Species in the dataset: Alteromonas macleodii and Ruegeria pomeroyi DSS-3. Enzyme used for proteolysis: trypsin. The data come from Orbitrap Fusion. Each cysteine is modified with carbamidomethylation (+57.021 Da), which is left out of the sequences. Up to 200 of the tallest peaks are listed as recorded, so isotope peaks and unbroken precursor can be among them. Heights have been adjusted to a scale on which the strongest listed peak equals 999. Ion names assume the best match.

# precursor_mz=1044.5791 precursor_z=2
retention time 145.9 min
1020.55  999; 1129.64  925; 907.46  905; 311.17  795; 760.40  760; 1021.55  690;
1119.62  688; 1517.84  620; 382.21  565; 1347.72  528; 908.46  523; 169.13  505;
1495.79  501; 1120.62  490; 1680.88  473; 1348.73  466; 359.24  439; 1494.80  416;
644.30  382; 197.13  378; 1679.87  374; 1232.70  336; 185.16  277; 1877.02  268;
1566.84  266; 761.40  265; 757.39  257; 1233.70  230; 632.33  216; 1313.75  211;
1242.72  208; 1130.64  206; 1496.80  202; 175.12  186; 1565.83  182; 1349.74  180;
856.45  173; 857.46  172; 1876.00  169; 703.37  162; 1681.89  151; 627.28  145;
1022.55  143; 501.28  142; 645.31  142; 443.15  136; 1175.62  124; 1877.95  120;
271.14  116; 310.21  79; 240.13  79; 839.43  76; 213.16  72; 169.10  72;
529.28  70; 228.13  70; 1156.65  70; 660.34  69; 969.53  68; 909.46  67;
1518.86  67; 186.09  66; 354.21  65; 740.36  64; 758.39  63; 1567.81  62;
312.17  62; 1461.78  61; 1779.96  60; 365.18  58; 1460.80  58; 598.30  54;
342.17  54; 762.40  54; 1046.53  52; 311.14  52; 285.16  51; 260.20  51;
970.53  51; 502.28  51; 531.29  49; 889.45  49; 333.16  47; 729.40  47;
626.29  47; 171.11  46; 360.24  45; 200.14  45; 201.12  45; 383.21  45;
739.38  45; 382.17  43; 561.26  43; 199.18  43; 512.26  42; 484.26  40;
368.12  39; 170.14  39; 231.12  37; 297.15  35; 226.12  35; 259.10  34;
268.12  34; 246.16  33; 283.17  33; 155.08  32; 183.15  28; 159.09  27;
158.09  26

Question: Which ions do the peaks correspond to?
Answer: 175.12 is y(1) +R; 246.16 is y(2) +A; 359.24 is y(3) +L; 531.29 is y(5) +GD; 632.33 is y(6) +T; 703.37 is y(7) +A; 760.40 is y(8) +G; 907.46 is y(9) +F; 1020.55 is y(10) +L; 1119.62 is y(11) +V; 1232.70 is y(12) +L; 1347.72 is y(13) +D; 1494.80 is y(14) +F; 1565.83 is y(15) +A; 1679.87 is y(16) +N; 1876.00 is y(18) +PV; 213.16 is b(2) +VI; 310.21 is b(3) +P; 856.45 is b(8); 969.53 is b(9) +L; 158.09 is y(1)-17; 889.45 is y(9)-18; 739.38 is y(14)-17^2; 839.43 is b(8)-17; 185.16 is a(2); 169.13 is PV-28 internal; 186.09 is NA internal; 197.13 is PV internal; 285.16 is VNA internal; 311.17 is PVN internal; 333.16 is NAF internal; 382.21 is PVNA internal; 529.28 is PVNAF internal; 644.30 is PVNAFD internal; 170.14 is PV-28 internal iso1; 312.17 is PVN internal iso1; 360.24 is y(3) iso1; 383.21 is PVNA internal iso1; 645.31 is PVNAFD internal iso1; 761.40 is y(8) iso1; 762.40 is y(8) iso2; 857.46 is b(8) iso1; 908.46 is y(9) iso1; 909.46 is y(9) iso2; 970.53 is b(9) iso1; 1021.55 is y(10) iso1; 1022.55 is y(10) iso2; 1120.62 is y(11) iso1; 1233.70 is y(12) iso1; 1348.73 is y(13) iso1; 1349.74 is y(13) iso2; 1495.79 is y(14) iso1; 1566.84 is y(15) iso1; 1680.88 is y(16) iso1; 1681.89 is y(16) iso2; 1877.02 is y(18) iso1

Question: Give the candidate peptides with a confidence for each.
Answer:
#1 VIPVNAFDLVLFGATGDLAR (confidence 99%)